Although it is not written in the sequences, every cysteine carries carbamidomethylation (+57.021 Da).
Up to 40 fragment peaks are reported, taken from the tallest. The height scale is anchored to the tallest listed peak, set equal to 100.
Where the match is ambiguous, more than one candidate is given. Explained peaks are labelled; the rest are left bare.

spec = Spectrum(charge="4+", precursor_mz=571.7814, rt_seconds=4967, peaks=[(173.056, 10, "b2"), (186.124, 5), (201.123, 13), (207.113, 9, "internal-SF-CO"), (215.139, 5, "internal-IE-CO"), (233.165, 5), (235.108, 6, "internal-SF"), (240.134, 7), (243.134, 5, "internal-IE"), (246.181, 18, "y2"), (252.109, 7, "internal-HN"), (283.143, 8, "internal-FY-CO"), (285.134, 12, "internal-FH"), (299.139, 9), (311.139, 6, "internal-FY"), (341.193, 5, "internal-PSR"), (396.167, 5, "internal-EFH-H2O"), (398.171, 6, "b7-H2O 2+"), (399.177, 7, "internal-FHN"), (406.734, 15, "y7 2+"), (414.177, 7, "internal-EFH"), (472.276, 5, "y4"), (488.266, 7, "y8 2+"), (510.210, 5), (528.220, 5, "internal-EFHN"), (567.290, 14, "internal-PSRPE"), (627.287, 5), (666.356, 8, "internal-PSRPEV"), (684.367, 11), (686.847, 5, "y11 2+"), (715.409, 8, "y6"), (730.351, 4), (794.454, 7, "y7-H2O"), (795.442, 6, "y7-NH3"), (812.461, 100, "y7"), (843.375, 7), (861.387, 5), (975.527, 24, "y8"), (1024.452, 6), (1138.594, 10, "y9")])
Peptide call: GDIEFHNVSFYYPSRPEVK (90%)
Modifications: none | Chemical formula: C106H150N26O31 | Theoretical neutral mass: 2283.0960 Da | Intensity explained: 80% | Backbone bonds with an ion: 8 of 18 | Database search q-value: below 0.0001 | Neutral mass: 2283.096 Da | Order not fixed by the main ion series: G1-D2, I3-V8, S9-F10, S14-R15, P16-E17, V18-K19

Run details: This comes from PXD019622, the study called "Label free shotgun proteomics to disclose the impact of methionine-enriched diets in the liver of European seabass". The sample was obtained from Dicentrarchus labrax. Sample conditions: material: liver; time: 85 days of feeding. Digestion was done with trypsin. The peptides were measured on Q Exactive.